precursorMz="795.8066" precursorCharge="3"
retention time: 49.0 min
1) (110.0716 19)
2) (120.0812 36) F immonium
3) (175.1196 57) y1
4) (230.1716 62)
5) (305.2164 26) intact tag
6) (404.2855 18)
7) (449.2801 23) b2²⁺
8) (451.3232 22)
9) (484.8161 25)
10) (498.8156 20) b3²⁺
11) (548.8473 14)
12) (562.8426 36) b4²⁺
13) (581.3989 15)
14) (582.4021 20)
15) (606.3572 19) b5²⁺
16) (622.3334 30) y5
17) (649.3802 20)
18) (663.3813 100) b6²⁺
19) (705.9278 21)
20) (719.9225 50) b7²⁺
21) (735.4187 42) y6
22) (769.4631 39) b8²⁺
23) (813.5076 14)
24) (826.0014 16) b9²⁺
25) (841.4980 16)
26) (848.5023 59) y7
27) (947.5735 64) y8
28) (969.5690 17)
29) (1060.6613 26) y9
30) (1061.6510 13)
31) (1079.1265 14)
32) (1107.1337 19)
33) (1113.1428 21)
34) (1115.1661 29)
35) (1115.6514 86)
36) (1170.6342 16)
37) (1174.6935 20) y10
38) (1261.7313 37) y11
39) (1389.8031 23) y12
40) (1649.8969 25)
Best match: (tmtpro)-K(tmtpro)C(cam)VQSNIVLLTQAFR [very high]
PTMs: a TMTpro tag on the N-terminus, a TMTpro tag on K1 and carbamidomethylation on C2
Chemical formula: C94[13C]14H183N25[15N]4O28S
Calculated mass: 2384.3859 Da
Bond coverage: 10 of 14

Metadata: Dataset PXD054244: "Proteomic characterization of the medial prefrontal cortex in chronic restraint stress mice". The sample analysed here came from Mus musculus. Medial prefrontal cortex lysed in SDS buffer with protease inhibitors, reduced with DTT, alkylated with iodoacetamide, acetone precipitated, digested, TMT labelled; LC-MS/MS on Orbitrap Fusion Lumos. Peptides were produced with trypsin as the protease. Data were collected on Orbitrap Fusion Lumos.